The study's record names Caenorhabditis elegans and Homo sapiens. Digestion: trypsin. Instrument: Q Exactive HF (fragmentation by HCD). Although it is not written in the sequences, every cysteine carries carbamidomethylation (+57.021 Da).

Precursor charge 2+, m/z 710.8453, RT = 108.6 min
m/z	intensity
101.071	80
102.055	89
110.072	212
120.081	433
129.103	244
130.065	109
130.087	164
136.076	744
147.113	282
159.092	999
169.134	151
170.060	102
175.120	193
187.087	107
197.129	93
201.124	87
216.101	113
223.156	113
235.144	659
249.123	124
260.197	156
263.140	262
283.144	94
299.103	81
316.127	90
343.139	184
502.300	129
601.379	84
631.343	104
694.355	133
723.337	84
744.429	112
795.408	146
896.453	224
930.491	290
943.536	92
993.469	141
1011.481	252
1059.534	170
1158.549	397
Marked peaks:
  175.120 y_1+
  694.355 y_6+
  795.408 y_7+
  896.453 y_8+
  1011.481 y_9+
  1158.549 y_10+
  263.140 b_2+
  993.469 y_9-H2O+
  235.144 a_2+
  201.124 internal LS
  120.081 immonium F
  136.076 immonium Y
Candidates:
1) VYFDTTTSMLSR [secure]
Formula: C62H97N15O21S; Error: +4.0 ppm; Intensity explained: 44%; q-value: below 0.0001; Source protein: Probable U3 small nucleolar RNA-associated protein 11 (C16C10.2, Q09462); Order taken from the database: V1-Y2, T7-S11
Probable co-eluting peptide: SSWEGELENQLK/2 at m/z 710.34, with y_1+ 147.113, y_2+ 260.197, y_4+ 502.300, y_5+ 631.343, y_6+ 744.429, y_8+ 930.491, y_9+ 1059.534